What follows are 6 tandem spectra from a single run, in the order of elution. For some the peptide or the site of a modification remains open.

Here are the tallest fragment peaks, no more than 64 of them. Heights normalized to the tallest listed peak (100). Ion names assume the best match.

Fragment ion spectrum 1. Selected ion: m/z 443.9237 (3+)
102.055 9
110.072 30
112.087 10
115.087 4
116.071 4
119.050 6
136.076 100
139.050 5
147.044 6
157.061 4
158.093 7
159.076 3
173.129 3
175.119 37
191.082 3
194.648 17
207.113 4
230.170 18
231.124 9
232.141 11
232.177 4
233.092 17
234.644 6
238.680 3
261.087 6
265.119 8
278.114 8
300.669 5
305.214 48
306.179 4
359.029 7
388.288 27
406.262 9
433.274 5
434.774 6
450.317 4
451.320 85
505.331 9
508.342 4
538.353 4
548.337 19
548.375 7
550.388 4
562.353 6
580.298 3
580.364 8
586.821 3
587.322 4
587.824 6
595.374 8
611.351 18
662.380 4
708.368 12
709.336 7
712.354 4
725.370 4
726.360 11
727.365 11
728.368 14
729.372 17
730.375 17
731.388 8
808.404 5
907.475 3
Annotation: y_1 at 175.119 | y_3++ at 234.644 | y_5 at 726.360 | b_1 at 406.262 | b_2 at 505.331 | y_1-NH3 at 158.093 | y_4-NH3 at 580.298 | y_5-NH3 at 709.336 | y_6-NH3 at 808.404 | y_7-NH3 at 907.475 | imm E at 102.055 | imm H at 110.072 | imm R-NH3 at 112.087 | intact tag at 305.214
Proposed sequence: (+304.21)-TVVEEHRR (0.75)

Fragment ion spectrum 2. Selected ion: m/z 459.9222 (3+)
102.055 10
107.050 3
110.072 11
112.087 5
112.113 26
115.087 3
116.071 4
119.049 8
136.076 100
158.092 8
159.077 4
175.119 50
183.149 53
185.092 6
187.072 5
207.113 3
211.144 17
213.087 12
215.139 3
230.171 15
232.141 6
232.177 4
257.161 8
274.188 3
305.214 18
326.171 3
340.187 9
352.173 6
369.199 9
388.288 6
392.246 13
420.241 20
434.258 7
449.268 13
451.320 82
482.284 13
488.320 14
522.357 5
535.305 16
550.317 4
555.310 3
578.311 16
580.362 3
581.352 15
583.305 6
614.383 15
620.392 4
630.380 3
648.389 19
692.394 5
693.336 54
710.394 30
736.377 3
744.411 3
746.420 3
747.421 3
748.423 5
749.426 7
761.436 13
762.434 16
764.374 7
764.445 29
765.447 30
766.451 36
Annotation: y_1 at 451.320 | y_2 at 614.383 | b_1 at 392.246 | b_2 at 449.268 | b_3 at 578.311 | b_4 at 693.336 | b_5 at 764.374 | a_3 at 550.317 | a_5 at 736.377 | imm E at 102.055 | imm Y at 136.076 | intact tag at 305.214
Proposed sequence: (+304.21)-SGEDAYK(+304.21) (0.90)
Modified residues: a TMTpro tag on the N-terminus and a TMTpro tag on K7 | Formula: C48[13C]14H98N10[15N]4O20

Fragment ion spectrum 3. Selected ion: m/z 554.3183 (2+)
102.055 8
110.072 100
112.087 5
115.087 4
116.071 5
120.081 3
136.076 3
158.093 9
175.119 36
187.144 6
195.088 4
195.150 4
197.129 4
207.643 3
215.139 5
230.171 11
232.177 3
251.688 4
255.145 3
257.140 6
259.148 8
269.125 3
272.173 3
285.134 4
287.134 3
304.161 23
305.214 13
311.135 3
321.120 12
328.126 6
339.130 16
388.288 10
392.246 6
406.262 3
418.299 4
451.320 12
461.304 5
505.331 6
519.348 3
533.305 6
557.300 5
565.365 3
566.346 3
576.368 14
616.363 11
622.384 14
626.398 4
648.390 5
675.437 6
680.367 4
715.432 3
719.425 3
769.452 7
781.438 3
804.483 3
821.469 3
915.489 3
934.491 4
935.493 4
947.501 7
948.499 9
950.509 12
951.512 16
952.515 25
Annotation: y_1 at 175.119 | y_2 at 304.161 | b_1 at 392.246 | b_2 at 505.331 | b_3 at 576.368 | b_4 at 675.437 | b_5 at 804.483 | y_1-NH3 at 158.093 | y_2-NH3 at 287.134 | imm E at 102.055 | imm R-NH3 at 112.087 | intact tag at 305.214
Proposed sequence: (+304.21)-SIAVEER (0.90)
Modified residues: a TMTpro tag on the N-terminus | Formula: C41[13C]7H83N11[15N]2O16

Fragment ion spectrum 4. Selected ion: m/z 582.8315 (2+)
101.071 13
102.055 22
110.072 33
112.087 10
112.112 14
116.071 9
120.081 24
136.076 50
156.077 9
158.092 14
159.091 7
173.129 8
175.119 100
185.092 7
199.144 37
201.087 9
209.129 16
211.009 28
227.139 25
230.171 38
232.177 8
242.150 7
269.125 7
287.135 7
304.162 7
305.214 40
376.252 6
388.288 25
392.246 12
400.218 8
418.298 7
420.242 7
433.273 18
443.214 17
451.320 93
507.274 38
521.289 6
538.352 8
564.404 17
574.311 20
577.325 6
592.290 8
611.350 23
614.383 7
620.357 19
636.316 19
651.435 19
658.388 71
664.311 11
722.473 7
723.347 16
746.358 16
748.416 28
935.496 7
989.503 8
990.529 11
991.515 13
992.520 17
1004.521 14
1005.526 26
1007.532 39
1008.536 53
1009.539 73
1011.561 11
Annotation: y_1 at 175.119 | y_2 at 304.162 | b_1 at 392.246 | b_2 at 521.289 | b_3 at 620.357 | b_4 at 748.416 | y_1-NH3 at 158.092 | y_2-NH3 at 287.135 | y_3-NH3 at 400.218 | imm Q at 101.071 | imm E at 102.055 | imm R-NH3 at 112.087 | intact tag at 305.214
Proposed sequence: (+304.21)-SEVQIER (0.80)

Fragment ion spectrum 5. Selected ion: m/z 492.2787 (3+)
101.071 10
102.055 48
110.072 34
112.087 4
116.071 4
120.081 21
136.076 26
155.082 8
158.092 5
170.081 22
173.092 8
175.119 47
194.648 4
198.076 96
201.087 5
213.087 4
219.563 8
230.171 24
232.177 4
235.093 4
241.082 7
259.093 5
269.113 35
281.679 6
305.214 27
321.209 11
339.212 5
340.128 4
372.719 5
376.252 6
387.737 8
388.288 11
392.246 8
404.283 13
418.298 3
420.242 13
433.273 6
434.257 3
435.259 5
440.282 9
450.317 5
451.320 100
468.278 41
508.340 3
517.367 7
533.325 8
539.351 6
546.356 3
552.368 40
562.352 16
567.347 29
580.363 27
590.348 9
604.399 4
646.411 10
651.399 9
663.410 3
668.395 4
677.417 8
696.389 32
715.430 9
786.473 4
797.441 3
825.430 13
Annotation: none
Proposed sequence: none found

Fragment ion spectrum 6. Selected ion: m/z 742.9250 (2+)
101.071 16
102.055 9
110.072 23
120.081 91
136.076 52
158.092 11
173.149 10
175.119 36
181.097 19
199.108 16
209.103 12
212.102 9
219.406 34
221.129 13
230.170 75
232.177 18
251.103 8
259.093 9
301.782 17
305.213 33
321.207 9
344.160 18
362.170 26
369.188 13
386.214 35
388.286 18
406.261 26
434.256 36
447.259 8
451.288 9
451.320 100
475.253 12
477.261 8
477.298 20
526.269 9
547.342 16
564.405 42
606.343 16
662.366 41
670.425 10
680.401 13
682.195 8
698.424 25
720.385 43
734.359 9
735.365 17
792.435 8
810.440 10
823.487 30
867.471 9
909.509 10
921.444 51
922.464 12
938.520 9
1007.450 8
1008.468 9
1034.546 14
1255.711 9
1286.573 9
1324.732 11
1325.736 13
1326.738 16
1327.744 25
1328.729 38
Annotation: y_1 at 451.320 | y_2 at 564.405 | y_5 at 823.487 | y_6 at 938.520 | b_1 at 434.256 | b_2 at 547.342 | b_3 at 662.366 | b_6 at 921.444 | b_7 at 1034.546 | a_1 at 406.261 | imm E at 102.055 | intact tag at 305.213
Proposed sequence: (+304.21)-ELDSGDLK(+304.21) (0.60)

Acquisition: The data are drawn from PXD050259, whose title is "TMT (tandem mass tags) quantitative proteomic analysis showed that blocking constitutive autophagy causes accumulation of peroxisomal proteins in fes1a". The sample was obtained from Arabidopsis thaliana. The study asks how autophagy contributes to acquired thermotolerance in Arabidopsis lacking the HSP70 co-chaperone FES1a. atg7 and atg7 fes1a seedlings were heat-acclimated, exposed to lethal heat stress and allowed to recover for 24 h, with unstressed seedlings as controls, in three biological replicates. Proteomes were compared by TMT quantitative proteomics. Sample details: material: seedlings; medium: MS solid medium. The digesting enzyme was trypsin. The measurements used Q Exactive HF as the mass spectrometer and HCD for fragmentation.